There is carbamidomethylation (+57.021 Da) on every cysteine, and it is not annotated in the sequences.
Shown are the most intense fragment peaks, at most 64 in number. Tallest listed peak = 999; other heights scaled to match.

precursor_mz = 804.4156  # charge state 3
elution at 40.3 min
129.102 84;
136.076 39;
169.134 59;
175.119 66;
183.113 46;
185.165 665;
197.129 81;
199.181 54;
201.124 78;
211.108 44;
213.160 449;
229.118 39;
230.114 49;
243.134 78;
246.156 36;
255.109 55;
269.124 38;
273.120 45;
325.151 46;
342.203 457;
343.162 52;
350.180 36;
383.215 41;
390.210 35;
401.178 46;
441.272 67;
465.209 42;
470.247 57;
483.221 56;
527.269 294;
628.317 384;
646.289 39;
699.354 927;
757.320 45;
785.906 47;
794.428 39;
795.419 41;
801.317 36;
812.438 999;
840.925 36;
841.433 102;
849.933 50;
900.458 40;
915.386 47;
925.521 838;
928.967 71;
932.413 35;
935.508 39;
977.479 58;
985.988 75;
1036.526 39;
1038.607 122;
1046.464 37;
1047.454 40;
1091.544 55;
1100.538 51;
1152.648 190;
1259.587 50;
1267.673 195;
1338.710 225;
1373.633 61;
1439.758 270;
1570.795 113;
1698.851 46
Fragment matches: 175.12 [y1 +R], 246.16 [y2 +A], 383.22 [y3 +H], 470.25 [y4 +S], 527.27 [y5 +G], 628.32 [y6 +T], 699.35 [y7 +A], 350.18 [y7++], 812.44 [y8 +I], 925.52 [y9 +I], 1038.61 [y10 +I], 1152.65 [y11 +N], 1267.67 [y12 +D], 1338.71 [y13 +A], 1439.76 [y14 +T], 1570.80 [y15 +M], 785.91 [y15++], 1698.85 [y16 +Q], 849.93 [y16++], 900.46 [y17++ +T], 928.97 [y18++ +G], 985.99 [y19++ +N], 213.16 [b2 +VI], 342.20 [b3 +E], 441.27 [b4 +V], 841.43 [b8], 1259.59 [b12], 1373.63 [b13 +N], 794.43 [y8-H2O], 840.93 [y16-H2O++], 977.48 [y19-NH3++], 185.17 [a2], 201.12 [int. EV-CO], 211.11 [int. EV-H2O], 229.12 [int. EV], 230.11 [int. TQ], 243.13 [int. IE], 255.11 [int. NGT-H2O], 273.12 [int. NGT], 325.15 [int. EVN-H2O], 343.16 [int. EVN], 401.18 [int. NGTQ]
ID: VIEVNGTQMTADNIIIATGSHAR - secure
Monoisotopic mass: 2410.2275 Da
Precursor error: -1.0 ppm
Bonds covered: 21 of 22
Measured neutral mass: 2410.225 Da
Order taken from the database: V1-I2

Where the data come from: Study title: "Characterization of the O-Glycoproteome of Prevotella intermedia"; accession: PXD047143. The sample under study is from Prevotella intermedia ATCC 25611 = DSM 20706. Conditions of this sample: strain: ATCC 25611. Peptides were generated by digestion with trypsin. Tandem mass spectra were obtained on Orbitrap Fusion Lumos.